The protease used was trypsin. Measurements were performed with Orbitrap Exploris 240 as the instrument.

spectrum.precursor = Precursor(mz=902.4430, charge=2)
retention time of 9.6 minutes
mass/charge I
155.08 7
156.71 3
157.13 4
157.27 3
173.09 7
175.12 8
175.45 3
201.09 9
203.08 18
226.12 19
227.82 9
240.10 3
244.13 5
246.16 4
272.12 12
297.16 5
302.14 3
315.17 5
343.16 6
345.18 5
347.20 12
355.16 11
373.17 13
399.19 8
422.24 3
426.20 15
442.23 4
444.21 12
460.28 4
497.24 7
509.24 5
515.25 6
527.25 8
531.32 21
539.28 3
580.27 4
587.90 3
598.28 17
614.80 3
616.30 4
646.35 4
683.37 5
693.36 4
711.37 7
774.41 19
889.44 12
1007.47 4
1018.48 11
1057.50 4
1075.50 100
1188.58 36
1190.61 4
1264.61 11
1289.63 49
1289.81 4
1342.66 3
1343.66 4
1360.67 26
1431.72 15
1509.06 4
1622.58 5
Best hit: ATAEAATIGEDQDAITAR
Confidence: secure, 99%
Modified residues: none | Formula: C73H122N22O31 | Mass error: +3.8 ppm | Intensity explained: 76% | Bonds covered: 16 of 17 | Precursor neutral mass: 1802.871 Da | Stretches of unproven order: A1-T2
Annotation: 155.08: b2-H2O, 173.09: b2, 175.12: y1, 201.09: int AE, 226.12: b3-H2O, 244.13: b3, 246.16: y2, 272.12: int AEA, 302.14: int TAE, 343.16: int AEAA, 345.18: a4, 347.20: y3, 355.16: b4-H2O, 373.17: b4, 426.20: b5-H2O, 444.21: b5, 460.28: y4, 497.24: b6-H2O, 515.25: b6, 531.32: y5, 598.28: b7-H2O, 616.30: b7, 646.35: y6, 711.37: b8-H2O, 774.41: y7, 889.44: y8, 1018.48: y9, 1057.50: y10-H2O, 1075.50: y10, 1188.58: y11, 1289.63: y12, 1342.66: y13-H2O, 1343.66: y13-H2O iso1, 1360.67: y13